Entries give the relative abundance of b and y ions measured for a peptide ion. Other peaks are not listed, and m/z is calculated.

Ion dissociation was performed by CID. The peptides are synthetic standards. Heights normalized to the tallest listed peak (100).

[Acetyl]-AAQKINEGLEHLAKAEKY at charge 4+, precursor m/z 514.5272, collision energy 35
185.092 2 b2
399.211 1 b7(2+)
401.224 1 y10(3+)
420.231 6 y11(3+)
480.269 2 y8(2+)
501.260 4 y13(3+)
538.954 2 y14(3+)
544.790 5 y9(2+)
554.330 2 b5
581.653 14 y15(3+)
582.644 1 b16(3+)
601.332 4 y10(2+)
624.339 18 y16(3+)
629.843 12 y11(2+)
648.018 100 y17(3+)
694.364 3 y12(2+)
751.386 3 y13(2+)
807.928 1 y14(2+)

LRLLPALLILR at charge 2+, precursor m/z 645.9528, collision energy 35
270.192 14 b2
288.203 3 y2
332.729 2 b6(2+)
349.750 10 y6(2+)
383.277 5 b3
389.271 7 b7(2+)
398.276 3 y7(2+)
401.287 4 y3
445.813 9 b8(2+)
454.818 2 y8(2+)
496.361 10 b4
502.355 5 b9(2+)
511.360 11 y9(2+)
514.371 6 y4
558.897 1 b10(2+)
589.411 14 y10(2+)
593.413 2 b5
627.455 13 y5
664.450 5 b6
698.492 5 y6
777.535 23 b7
795.545 100 y7
890.619 43 b8
908.629 29 y8
1003.703 28 b9
1021.713 68 y9
1116.787 33 b10

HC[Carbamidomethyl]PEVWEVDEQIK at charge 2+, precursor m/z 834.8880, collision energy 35
298.097 24 b2
388.255 1 y3
517.298 9 y4
524.192 2 b4
623.261 5 b5
632.325 5 y5
686.343 1 y11(2+)
731.393 5 y6
761.835 2 b12(2+)
766.359 32 y12(2+)
809.340 4 b6
860.436 6 y7
938.383 5 b7
1037.451 6 b8
1046.515 17 y8
1145.584 5 y9
1152.478 11 b9
1274.626 2 y10
1281.521 3 b10
1371.679 100 y11
1409.579 3 b11
1522.663 4 b12
1531.710 5 y12

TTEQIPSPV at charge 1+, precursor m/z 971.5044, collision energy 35
399.224 56 y4
460.204 9 b4
512.308 8 y5
573.288 100 b5
640.366 6 y6
670.341 4 b6
757.373 31 b7
769.409 3 y7
854.425 4 b8

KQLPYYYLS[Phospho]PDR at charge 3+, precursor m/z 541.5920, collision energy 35
175.119 3 y1
277.602 2 y4(2+)
290.146 2 y2
315.684 2 b5(2+)
334.144 11 y5(2+)
370.245 14 b3
387.199 11 y3
397.216 4 b6(2+)
415.676 21 y6(2+)
467.298 2 b4
478.747 23 b7(2+)
497.208 100 y7(2+)
535.289 3 b8(2+)
554.197 21 y4
578.739 1 y8(2+)
618.789 1 b9(2+)
627.266 16 y9(2+)
630.361 10 b5
667.281 15 y5
683.808 16 y10(2+)
747.837 1 y11(2+)
793.424 15 b6
830.344 7 y6
956.488 7 b7
993.408 1 y7

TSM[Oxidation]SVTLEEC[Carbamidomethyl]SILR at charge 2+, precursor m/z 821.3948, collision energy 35
288.203 12 y2
401.287 5 y3
423.154 7 b4
453.721 1 y7(2+)
488.319 20 y4
510.263 1 y8(2+)
522.223 15 b5
560.787 2 y9(2+)
623.271 11 b6
648.350 23 y5
653.837 3 y11(2+)
727.355 14 y12(2+)
736.355 14 b7
777.392 36 y6
865.397 9 b8
906.435 45 y7
994.440 5 b9
1019.519 21 y8
1120.567 100 y9
1154.470 5 b10
1219.635 2 y10
1241.502 2 b11
1306.667 9 y11
1354.587 7 b12
1453.703 3 y12
1467.671 4 b13

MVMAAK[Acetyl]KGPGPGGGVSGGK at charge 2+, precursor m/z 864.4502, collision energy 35
261.156 2 y3
348.188 8 y4
358.190 1 y9(2+)
362.157 2 b3
386.701 1 y10(2+)
433.194 4 b4
435.227 1 y11(2+)
447.256 2 y5
504.278 10 y6
507.267 1 b10(2+)
555.794 2 b11(2+)
561.299 7 y7
584.304 1 b12(2+)
612.838 6 y14(2+)
618.321 4 y8
641.326 2 b14(2+)
648.357 11 y15(2+)
674.336 29 b6
683.875 16 y16(2+)
690.860 2 b15(2+)
715.373 20 y9
749.396 34 y17(2+)
762.887 2 b17(2+)
772.395 9 y10
791.397 2 b18(2+)
798.930 7 y18(2+)
802.431 10 b7
859.453 4 b8
869.448 4 y11
926.469 100 y12
956.506 2 b9
1013.527 5 b10
1054.564 34 y13
1167.601 2 b12
1224.623 16 b13
1295.707 9 y15
1366.744 4 y16
1380.713 6 b15
1467.745 4 b16
1497.784 3 y17
1581.788 1 b18

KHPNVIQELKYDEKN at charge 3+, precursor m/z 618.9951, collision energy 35
266.161 4 b2
345.208 1 b6(2+)
390.198 7 y3
409.238 2 b7(2+)
455.237 3 y7(2+)
473.759 3 b8(2+)
505.225 2 y4
530.301 11 b9(2+)
576.325 100 b5
583.788 2 y9(2+)
594.348 2 b10(2+)
668.289 3 y5
689.409 2 b6
733.394 23 b12(2+)
746.886 3 y12(2+)
795.412 90 y13(2+)
796.384 10 y6
797.915 19 b13(2+)
817.468 1 b7
861.962 15 b14(2+)
863.942 59 y14(2+)
909.468 1 y7
946.510 2 b8
1059.595 3 b9